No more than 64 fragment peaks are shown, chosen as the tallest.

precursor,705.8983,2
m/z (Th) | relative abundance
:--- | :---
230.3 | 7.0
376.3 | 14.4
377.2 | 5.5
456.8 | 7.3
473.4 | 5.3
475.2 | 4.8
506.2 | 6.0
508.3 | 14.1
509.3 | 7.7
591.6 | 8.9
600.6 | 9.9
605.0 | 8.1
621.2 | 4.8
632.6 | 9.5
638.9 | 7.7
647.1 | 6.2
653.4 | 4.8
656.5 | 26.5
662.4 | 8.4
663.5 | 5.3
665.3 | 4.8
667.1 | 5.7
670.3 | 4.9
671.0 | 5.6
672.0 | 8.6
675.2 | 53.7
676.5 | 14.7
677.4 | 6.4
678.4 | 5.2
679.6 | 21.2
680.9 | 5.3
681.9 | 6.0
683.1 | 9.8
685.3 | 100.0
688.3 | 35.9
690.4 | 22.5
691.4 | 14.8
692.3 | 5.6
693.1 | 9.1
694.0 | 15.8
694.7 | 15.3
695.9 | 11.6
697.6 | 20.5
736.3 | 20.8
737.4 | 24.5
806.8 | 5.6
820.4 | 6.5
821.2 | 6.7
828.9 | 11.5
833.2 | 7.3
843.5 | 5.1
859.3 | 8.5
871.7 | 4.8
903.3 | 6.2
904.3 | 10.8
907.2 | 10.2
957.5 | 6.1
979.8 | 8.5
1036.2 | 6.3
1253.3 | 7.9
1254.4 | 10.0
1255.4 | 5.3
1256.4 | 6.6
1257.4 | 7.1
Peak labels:
y(1) 376.3
y(4) 675.2
b(2) 508.3
b(3) 621.2
b(4) 736.3
Best candidate: (+229.16)-YDLDGLEK(+229.16) (90%)
PTMs: a TMT 6/10/11-plex tag on the N-terminus and a TMT 6/10/11-plex tag on K8 | Molecular formula: C58[13C]8H105N11[15N]2O20 | Theoretical neutral mass: 1409.7808 Da | Source protein: Torsin-4A (TOR4A, Q9NXH8) | Organism: Homo sapiens | Residues whose order the peaks leave open: Y1-D2, G5-E7

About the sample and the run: Source organism: Homo sapiens. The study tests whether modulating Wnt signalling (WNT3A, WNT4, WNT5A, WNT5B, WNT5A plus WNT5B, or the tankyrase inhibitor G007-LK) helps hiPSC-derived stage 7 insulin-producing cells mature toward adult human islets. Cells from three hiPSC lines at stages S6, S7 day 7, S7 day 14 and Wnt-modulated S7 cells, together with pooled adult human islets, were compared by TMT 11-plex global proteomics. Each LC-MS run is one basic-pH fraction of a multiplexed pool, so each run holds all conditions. Conditions of this sample: run type: fraction series; material: hiPSC-derived pancreatic endocrine cells and adult pancreatic islets (mixed in TMT pool); extract: basic pH reversed-phase peptide fraction. Proteins were cut into peptides with trypsin. Recorded with CID fragmentation (instrument: Orbitrap Fusion). Expect fragment mass errors of up to 0.5 m/z.